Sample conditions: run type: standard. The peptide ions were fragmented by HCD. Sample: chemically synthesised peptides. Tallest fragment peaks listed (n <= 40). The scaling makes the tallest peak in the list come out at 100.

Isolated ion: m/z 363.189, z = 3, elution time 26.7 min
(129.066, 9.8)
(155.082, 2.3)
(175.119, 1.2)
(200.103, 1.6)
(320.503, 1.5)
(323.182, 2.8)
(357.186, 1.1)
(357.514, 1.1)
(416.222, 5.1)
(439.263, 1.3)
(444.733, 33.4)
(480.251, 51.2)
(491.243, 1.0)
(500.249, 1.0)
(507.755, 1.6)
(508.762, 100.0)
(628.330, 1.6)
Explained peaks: [(175.119, "y1"), (323.182, "y5(2+)"), (416.222, "y6(2+)"), (444.733, "y7(2+)"), (480.251, "y8(2+)"), (320.503, "y8(3+)"), (508.762, "y9(2+)"), (129.066, "b2"), (200.103, "b3"), (628.330, "y5-17"), (500.249, "y9-17(2+)"), (357.186, "parent-18(3+)"), (357.514, "parent-17(3+)")]
Proposed sequence: AGAGWGWRAR [very high]
Mods: none
Elemental formula: C49H70N18O11
Matched intensity: 97%
Measured neutral mass: 1086.545 Da